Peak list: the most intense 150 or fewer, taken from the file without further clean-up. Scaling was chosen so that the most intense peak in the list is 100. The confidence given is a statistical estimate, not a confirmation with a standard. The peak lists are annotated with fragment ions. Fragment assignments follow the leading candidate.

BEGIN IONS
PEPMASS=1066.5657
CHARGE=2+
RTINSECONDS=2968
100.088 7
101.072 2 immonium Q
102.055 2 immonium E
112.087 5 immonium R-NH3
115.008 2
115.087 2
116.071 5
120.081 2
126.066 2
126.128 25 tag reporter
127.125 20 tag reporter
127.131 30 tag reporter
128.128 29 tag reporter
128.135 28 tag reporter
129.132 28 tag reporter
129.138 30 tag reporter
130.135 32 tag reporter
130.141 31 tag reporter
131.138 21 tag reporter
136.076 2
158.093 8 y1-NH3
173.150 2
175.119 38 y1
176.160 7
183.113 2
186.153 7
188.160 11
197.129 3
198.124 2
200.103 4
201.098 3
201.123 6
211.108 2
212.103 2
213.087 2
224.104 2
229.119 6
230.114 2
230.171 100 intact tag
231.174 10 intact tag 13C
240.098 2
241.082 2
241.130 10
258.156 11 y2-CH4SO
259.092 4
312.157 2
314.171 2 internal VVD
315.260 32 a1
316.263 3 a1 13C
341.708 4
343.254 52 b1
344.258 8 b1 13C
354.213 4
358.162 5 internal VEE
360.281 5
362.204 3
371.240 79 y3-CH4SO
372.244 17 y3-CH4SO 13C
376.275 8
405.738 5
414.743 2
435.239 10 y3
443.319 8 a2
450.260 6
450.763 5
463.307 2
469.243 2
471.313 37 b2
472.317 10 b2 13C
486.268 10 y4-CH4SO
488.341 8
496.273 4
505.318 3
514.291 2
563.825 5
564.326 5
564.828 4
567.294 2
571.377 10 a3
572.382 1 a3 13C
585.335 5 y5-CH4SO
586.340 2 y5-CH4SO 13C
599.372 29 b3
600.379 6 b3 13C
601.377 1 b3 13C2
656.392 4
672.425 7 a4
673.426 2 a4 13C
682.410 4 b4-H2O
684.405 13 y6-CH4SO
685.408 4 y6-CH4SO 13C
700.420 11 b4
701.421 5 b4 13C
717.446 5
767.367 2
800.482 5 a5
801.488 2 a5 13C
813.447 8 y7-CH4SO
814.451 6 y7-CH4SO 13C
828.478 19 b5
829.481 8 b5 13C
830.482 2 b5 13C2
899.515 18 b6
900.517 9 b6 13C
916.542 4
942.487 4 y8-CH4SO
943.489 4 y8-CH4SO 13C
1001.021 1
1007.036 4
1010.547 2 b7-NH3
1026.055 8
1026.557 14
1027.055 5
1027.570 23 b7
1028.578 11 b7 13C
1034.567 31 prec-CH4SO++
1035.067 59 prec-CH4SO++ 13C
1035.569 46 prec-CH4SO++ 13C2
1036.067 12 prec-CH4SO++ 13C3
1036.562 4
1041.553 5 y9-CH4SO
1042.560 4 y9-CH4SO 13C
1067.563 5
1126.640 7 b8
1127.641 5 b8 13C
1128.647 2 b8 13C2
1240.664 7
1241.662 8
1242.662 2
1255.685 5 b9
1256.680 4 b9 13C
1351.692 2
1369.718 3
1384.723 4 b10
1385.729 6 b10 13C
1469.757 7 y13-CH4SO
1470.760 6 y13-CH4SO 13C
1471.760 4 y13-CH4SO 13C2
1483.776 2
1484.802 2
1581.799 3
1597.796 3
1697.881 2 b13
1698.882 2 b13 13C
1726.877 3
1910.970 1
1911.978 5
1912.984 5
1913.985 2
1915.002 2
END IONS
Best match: (+229.16)-LQQTQAQVEEVVDIM(+15.99)R, high
PTMs: a TMT 6/10/11-plex tag on the N-terminus and oxidation on M15 | Monoisotopic mass: 2131.1146 Da | Backbone bonds with an ion: 12 of 15 | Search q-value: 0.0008 | Species: Mus musculus | Measured neutral mass: 2131.117 Da | Stretches of unproven order: V11-D13, I14-M15

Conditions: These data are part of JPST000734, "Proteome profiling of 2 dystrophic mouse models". The sample was taken from Mus musculus. The sample: strain: C57BL/6 background; material: tibialis anterior muscle; health: mixed: healthy and Duchenne muscular dystrophy models; time: 80 weeks of age; multiplexed genotypes: wild type, mdx, mdx52 (3 mice each); fraction: IEF fraction 29. The proteins had been digested by trypsin. Mass spectrometer: Q Exactive. Fragmentation method: HCD.